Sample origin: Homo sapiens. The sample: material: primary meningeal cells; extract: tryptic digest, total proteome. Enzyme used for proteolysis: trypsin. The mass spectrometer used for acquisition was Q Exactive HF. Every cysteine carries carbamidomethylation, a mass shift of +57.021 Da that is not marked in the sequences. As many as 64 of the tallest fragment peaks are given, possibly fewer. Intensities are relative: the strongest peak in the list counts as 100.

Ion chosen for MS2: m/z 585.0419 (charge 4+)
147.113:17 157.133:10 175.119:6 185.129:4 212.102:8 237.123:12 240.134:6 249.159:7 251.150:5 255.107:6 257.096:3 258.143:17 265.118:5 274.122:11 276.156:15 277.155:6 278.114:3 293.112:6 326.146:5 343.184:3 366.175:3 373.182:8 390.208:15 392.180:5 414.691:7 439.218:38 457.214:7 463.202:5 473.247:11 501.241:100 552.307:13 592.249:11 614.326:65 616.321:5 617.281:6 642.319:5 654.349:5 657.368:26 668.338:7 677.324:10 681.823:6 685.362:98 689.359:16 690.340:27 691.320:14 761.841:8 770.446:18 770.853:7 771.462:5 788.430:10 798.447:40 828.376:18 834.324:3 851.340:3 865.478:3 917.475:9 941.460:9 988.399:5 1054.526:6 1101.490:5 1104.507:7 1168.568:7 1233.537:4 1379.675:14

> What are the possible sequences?
* DRTQIAICPNNHEVHIYEK (0.99)

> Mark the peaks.
147.113 [y1], 157.133 [internal IA-CO], 185.129 [internal IA], 212.102 [internal PN], 249.159 [internal IY-CO], 251.150 [internal HI], 255.107 [b2-NH3], 258.143 [y2-H2O], 265.118 [internal YE-CO], 274.122 [internal IC], 276.156 [y2], 277.155 [internal IY], 293.112 [internal YE], 326.146 [internal PNN], 343.184 [b6++], 366.175 [internal HEV], 373.182 [b3], 439.218 [y3], 463.202 [internal PNNH], 473.247 [a4], 501.241 [b4], 552.307 [y4], 592.249 [internal PNNHE], 614.326 [b5], 642.319 [b11++], 657.368 [a6], 668.338 [b6-NH3], 681.823 [y11-NH3++], 685.362 [b6], 689.359 [y5], 690.340 [y11++], 691.320 [internal PNNHEV], 761.841 [y12-NH3++], 770.446 [a7], 788.430 [y6], 798.447 [b7], 917.475 [y7], 941.460 [b8-NH3], 1054.526 [y8], 1168.568 [y9], 1379.675 [y11]

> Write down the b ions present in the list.
b3, b4, b5, b6, b7 and b11.

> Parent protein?
Actin-related protein 2/3 complex subunit 1B (ARPC1B, O15143), residues 19 to 37.